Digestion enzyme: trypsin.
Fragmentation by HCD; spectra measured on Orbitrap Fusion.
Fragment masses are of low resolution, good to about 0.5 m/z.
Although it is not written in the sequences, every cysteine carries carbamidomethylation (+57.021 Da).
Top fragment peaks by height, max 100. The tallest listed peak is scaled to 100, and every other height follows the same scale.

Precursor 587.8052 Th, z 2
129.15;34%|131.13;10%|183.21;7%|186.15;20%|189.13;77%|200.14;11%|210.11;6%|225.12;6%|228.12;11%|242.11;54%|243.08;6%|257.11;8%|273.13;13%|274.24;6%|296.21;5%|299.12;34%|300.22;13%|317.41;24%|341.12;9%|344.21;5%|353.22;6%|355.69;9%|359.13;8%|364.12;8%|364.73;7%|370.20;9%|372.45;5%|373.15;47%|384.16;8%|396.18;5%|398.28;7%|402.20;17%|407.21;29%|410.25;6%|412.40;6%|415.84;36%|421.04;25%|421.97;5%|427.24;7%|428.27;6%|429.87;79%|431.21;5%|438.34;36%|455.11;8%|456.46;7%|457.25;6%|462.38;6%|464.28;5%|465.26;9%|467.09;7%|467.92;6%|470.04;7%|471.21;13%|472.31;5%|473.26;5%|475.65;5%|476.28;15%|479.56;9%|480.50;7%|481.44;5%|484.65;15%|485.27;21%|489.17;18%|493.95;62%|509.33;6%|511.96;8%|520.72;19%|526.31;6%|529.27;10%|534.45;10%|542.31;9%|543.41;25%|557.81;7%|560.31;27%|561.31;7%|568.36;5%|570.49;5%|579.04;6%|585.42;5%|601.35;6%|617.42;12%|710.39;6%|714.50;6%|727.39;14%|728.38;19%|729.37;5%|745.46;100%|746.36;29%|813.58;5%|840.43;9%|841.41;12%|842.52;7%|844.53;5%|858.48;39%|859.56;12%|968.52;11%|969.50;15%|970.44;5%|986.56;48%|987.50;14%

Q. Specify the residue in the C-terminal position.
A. Alanine, written A.

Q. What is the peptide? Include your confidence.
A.
  SGKESAGQLQVA (very strong)

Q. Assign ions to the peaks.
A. 189.13: y2 +VA, 273.13: b3 +SGK, 402.20: b4 +E, 489.17: b5 +S, 560.31: b6 +A, 617.42: b7 +G, 745.46: b8 +Q, 373.15: b8++, 858.48: b9 +L, 429.87: b9++, 986.56: b10 +Q, 493.95: b10++, 299.12: y3-H2O, 384.16: b4-H2O, 471.21: b5-H2O, 542.31: b6-H2O, 727.39: b8-H2O, 728.38: b8-NH3, 840.43: b9-H2O, 841.41: b9-NH3, 968.52: b10-H2O, 969.50: b10-NH3, 561.31: b6 M+1, 729.37: b8-NH3 M+1, 746.36: b8 M+1, 842.52: b9-NH3 M+1, 859.56: b9 M+1, 970.44: b10-NH3 M+1, 987.50: b10 M+1

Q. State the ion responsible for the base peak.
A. m/z 745.46 = b8; the first 8 residues (SGKESAGQ), charge 1+.